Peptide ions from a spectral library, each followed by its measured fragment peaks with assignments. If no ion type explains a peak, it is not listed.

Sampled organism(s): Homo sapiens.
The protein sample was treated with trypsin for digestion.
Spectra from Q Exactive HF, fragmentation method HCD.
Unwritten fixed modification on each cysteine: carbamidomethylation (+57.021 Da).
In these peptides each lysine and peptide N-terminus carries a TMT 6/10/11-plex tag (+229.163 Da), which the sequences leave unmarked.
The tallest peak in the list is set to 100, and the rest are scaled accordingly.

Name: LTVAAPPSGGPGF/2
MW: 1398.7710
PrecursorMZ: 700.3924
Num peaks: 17
120.081 51 imm F
155.081 47 GP internal
212.102 15 GGP internal
223.107 8 y2
230.169 21 tag ion
269.124 6 GGPG internal
320.160 100 y3
343.254 6 b1
377.181 18 y4
396.186 12 PPSGG internal
444.300 7 b2
543.370 14 b3
614.407 42 b4
685.445 71 b5
715.340 26 y8
857.408 18 y10
1080.623 9 b10
Confidence: confident

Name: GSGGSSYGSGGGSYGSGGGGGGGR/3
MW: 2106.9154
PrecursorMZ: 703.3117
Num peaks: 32
115.050 4 GG internal
136.075 100 imm Y
145.060 8 SG internal
175.119 4 y1
184.071 3 SGG-H2O internal
202.082 4 SGG internal
221.092 6 YG internal
259.103 7 GSGG internal
403.203 5 y5
432.191 4 y11-H2O²⁺
460.226 5 y6
488.266 4 b4
517.246 11 y7
574.267 21 y8
575.299 4 b5
644.319 9 b6-H2O
661.299 12 y9
662.332 18 b6
718.321 47 y10
797.398 4 a7
825.391 9 b7
881.386 10 y11
882.409 10 b8
968.416 5 y12
969.444 7 b9
1025.438 5 y13
1026.461 5 b10
1082.458 4 y14
1139.480 5 y15
1209.531 8 b13-H2O
1227.533 4 b13
1283.529 4 y17
Confidence: confident